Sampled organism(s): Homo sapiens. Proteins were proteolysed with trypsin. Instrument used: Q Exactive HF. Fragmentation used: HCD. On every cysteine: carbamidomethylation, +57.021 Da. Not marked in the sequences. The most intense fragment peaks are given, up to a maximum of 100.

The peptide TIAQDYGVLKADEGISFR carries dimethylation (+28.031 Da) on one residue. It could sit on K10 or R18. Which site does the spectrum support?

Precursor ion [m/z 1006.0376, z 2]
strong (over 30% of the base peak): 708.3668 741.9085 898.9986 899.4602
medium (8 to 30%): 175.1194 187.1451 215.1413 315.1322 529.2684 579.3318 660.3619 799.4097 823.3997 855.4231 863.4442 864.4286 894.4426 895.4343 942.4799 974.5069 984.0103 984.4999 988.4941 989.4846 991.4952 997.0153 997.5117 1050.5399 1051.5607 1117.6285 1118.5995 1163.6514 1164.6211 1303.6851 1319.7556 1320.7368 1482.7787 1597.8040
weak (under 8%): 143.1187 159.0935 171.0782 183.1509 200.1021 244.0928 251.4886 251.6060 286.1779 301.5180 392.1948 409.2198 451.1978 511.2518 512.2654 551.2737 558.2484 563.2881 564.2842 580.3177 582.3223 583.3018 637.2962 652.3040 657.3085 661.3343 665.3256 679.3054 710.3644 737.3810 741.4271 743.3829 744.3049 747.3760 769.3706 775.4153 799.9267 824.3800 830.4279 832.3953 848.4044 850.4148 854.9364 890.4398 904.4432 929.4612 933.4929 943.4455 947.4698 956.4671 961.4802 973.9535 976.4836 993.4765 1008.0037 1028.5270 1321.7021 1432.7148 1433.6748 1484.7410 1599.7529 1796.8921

The observation of y1 at 175.1194, y6 at 708.3668 and y8 at 894.4426 is consistent with K10 and inconsistent with R18. With the modification at K10, the peptide reads TIAQDYGVLK(me2)ADEGISFR.

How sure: 90%
Annotation: 175.12 is y1 +R, 409.22 is y3 +SF, 579.33 is y5 +GI, 708.37 is y6 +E, 823.40 is y7 +D, 894.44 is y8 +A, 1050.54 is y9 +K(me2), 1163.65 is y10 +L, 582.32 is y10++, 1319.76 is y12 +GV, 660.36 is y12++, 1482.78 is y13 +Y, 741.91 is y13++, 1597.80 is y14 +D, 799.41 is y14++, 863.44 is y15++ +Q, 1796.89 is y16 +A, 215.14 is b2 +TI, 286.18 is b3 +A, 529.27 is b5 +QD, 848.40 is b8 +YGV, 961.48 is b9 +L, 1117.63 is b10 +K(me2), 1303.69 is b12 +AD, 1432.71 is b13 +E, 392.19 is y3-NH3, 854.94 is y15-NH3++, 890.44 is y16-NH3++, 511.25 is b5-H2O, 187.15 is a2, 997.02 is parent-H2O++, 997.51 is parent-NH3++, 200.10 is internal-AQ, 244.09 is internal-QD, 315.13 is internal-AQD